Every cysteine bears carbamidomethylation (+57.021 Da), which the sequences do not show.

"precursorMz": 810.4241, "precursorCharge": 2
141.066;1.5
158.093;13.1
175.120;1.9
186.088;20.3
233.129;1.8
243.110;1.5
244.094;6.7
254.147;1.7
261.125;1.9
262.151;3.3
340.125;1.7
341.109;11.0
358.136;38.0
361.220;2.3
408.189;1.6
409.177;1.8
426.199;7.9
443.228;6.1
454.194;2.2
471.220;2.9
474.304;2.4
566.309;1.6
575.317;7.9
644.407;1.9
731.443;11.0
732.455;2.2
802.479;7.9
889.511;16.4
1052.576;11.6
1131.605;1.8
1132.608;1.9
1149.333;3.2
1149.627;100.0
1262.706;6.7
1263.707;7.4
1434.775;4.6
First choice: NAGDLPYSASGILVSR
Estimated probability: 99%
Modified residues: none
Chemical formula: C70H114N20O24
Theoretical neutral mass: 1618.8315 Da
Share of listed intensity explained: 92%
Cleavages seen: 13 of 15
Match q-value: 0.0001
Neutral mass: 1618.834 Da
Residues the ladder does not order: N1-A2, G11-I12
Fragment ions: 175.120 y1, 262.151 y2, 361.220 y3, 474.304 y4, 644.407 y6, 731.443 y7, 802.479 y8, 889.511 y9, 1052.576 y10, 1149.627 y11, 575.317 y11++, 1262.706 y12, 186.088 b2, 243.110 b3, 358.136 b4, 471.220 b5, 1132.608 y11-NH3, 566.309 y11-H2O++, 340.125 b4-H2O, 341.109 b4-NH3, 454.194 b5-NH3, 158.093 a2, 443.228 a5, 233.129 internal PY-CO, 244.094 internal AGD, 261.125 internal PY, 1263.707 y12 iso1

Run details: Proteins were subjected to digestion with trypsin. Analysis was carried out on Q Exactive.